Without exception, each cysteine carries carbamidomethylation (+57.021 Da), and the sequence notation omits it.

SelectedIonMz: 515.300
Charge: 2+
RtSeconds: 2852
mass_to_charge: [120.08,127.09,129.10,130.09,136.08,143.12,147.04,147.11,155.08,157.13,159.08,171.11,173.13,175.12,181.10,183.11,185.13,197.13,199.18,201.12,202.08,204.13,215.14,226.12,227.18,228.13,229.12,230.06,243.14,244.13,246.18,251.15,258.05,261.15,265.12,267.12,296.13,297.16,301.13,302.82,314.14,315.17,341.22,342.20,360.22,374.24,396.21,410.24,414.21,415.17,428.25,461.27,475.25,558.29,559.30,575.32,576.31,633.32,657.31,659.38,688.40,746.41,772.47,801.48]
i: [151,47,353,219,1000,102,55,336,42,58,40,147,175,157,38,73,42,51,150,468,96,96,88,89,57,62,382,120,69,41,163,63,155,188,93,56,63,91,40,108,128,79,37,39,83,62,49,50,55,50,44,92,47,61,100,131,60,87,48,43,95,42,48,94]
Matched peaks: y1-H2O (129.10) | y1-NH3 (130.09) | y1 (147.11) | a2 (201.12) | b2 (229.12) | y2-NH3 (244.13) | y2 (261.15) | INS-H2O internal (297.16) | INS internal (315.17) | LIN internal (341.22) | b3 (342.20) | y3 (374.24) | LINS internal (428.25) | y4 (461.27) | y5-NH3 (558.29) | y5 (575.32) | y6 (688.40) | y7 (801.48)
What it could be:
  VELINSLNK: confident, 99%
Mods: none | Calculated mass: 1028.5866 Da | Intensity explained: 38% | Backbone bonds with an ion: 7 of 8 | Protein: Exported protein (PMI0330, B4EUR2) | Protein positions: 237-245 | Species: Proteus mirabilis

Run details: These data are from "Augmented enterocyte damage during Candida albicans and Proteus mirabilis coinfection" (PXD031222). Species in the dataset: Candida albicans and Proteus mirabilis HI4320. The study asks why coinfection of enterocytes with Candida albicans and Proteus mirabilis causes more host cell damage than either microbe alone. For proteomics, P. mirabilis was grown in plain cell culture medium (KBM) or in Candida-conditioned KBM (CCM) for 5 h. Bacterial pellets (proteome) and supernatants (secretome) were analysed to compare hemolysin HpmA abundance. Recorded for this sample: strain: HI4320; medium: KBM cell culture medium; treatment: none (unconditioned medium); time: 5 h. Digested with trypsin. Measured on Q Exactive HF.